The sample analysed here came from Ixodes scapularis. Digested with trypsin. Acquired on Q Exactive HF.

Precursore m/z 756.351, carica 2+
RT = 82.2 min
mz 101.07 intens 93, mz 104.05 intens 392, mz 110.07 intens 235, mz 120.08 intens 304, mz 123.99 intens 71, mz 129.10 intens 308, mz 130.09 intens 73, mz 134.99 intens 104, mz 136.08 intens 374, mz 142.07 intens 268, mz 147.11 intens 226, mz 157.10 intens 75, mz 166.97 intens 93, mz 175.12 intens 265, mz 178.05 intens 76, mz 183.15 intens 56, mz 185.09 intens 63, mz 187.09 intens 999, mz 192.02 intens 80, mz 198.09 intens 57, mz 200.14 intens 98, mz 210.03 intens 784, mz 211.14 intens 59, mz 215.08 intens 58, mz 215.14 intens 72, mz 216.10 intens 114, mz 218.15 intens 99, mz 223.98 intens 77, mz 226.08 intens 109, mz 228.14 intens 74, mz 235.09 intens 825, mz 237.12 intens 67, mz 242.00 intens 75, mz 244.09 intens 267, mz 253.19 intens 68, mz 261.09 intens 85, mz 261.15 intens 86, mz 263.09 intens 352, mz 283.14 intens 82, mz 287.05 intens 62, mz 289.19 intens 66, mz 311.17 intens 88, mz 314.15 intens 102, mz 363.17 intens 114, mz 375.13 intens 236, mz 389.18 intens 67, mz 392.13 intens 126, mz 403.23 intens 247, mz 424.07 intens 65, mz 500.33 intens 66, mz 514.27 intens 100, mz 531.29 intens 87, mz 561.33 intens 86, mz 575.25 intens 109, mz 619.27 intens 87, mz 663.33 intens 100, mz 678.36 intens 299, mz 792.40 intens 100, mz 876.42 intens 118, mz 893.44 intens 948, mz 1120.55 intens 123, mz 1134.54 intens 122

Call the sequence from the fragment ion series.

Neutral precursor mass: 1510.687 Da, from m/z 756.351 at charge 2+.

Take water plus a proton (19.018) as the start and read the y series from the C-terminus:
y1 147.11: +128.09 = K
y2 218.15: +71.04 = A
y3 289.19: +71.04 = A
y4 403.23: +114.04 = N
y5 531.29: +128.06 = Q
y6 678.36: +147.07 = F
y7 792.40: +114.04 = N
y8 893.44: +101.04 = T
Beyond the last y ion, up to the whole peptide (MH+): 618.25 = a gap that this step does not resolve

b fragments, read from the N-terminus, starting with one proton (1.007):
b2 263.09: +262.08 = a gap that could be D + F, or M + M
b3 392.13: +129.04 = E
b5 619.27: +227.14 = a gap that could be A + R, or L/I + N, or Q + V

Partial sequence: {262.08}E{227.14}TNFQNAAK.

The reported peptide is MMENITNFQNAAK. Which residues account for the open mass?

262.08 Da is MM, whose residues add up to 262.081.
227.14 Da is NI, whose residues add up to 227.127.
The whole peptide comes to 1510.691 Da, against 1510.687 measured.

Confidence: 0.99
Ions assigned: 147.11 -> y1 | 218.15 -> y2 | 289.19 -> y3 | 403.23 -> y4 | 531.29 -> y5 | 678.36 -> y6 | 792.40 -> y7 | 893.44 -> y8 | 263.09 -> b2 | 392.13 -> b3 | 619.27 -> b5 | 129.10 -> y1-H2O | 130.09 -> y1-NH3 | 200.14 -> y2-H2O | 514.27 -> y5-NH3 | 876.42 -> y8-NH3 | 235.09 -> a2 | 198.09 -> int. TN-H2O | 215.14 -> int. IT | 216.10 -> int. TN | 226.08 -> int. EN-H2O | 228.14 -> int. NI | 244.09 -> int. EN | 261.09 -> int. ME | 314.15 -> int. QNA | 363.17 -> int. TNF | 375.13 -> int. MEN | 101.07 -> imm. Q | 104.05 -> imm. M | 120.08 -> imm. F